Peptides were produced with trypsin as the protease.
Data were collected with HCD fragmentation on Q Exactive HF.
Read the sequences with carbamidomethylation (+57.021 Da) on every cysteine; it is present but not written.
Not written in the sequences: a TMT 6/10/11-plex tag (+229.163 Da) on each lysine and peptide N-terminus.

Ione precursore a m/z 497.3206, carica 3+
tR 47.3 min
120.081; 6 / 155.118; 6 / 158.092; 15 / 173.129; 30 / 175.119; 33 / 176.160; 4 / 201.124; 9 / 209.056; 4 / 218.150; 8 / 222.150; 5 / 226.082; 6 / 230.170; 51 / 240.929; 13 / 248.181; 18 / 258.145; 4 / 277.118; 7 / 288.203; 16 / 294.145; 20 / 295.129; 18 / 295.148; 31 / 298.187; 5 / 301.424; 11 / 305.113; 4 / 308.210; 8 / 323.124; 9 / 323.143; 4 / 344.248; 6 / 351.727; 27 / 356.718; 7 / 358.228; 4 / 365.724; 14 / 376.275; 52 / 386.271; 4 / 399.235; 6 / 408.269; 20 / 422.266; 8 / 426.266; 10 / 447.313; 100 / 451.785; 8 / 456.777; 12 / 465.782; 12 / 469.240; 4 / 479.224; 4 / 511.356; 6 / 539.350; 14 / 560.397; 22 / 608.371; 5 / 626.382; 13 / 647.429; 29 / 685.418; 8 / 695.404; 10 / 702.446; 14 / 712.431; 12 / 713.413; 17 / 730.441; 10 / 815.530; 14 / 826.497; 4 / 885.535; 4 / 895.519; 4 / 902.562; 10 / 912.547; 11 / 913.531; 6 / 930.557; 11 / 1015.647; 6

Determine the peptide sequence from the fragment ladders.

A neutral mass of 1488.940 Da follows from the precursor at m/z 497.3206 with charge 3+.

The y ions, taken from the C-terminus, build up from water plus a proton (19.018):
y1 376.275: +357.257 = K(+229.16)
y2 447.313: +71.038 = A
y3 560.397: +113.084 = L/I
y4 647.429: +87.032 = S
From the last y ion up to MH+: 842.52 = an unread stretch

b series (read from the N-terminus; start 1.007, a proton):
b1 386.271: +385.264 = R with the terminal +229.16
b? 730.441: +344.170 = an unread stretch
b? 930.557: +200.116 = a mass that would fit L/I + S, or T + V
Last b ion to MH+ minus water: 541.38 = an unread stretch

The complement of y 647.429 lies 113.08 from b 730.441: L/I

Putting the steps together: R<344.170>LSLAK. This is not a full sequence. L is written for L/I.

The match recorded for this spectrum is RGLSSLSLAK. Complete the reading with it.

Gap 344.170 -> GLSS (344.170)
Its calculated mass is 1488.939 Da, and the precursor gives 1488.940.

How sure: 99%
Marked peaks: [(173.129, "LS-CO internal"), (201.124, "LS internal"), (222.150, "b2^2"), (230.170, "whole tag"), (258.145, "GLS internal"), (356.718, "b5-H2O^2"), (365.724, "b5^2"), (376.275, "y1"), (386.271, "b1"), (422.266, "b6^2"), (426.266, "b2-NH3"), (447.313, "y2"), (456.777, "b7-H2O^2"), (465.782, "b7^2"), (539.350, "b3-NH3"), (560.397, "y3"), (626.382, "b4-NH3"), (647.429, "y4"), (702.446, "a5"), (712.431, "b5-H2O"), (713.413, "b5-NH3"), (730.441, "b5"), (826.497, "b6-NH3"), (902.562, "a7"), (912.547, "b7-H2O"), (913.531, "b7-NH3"), (930.557, "b7")]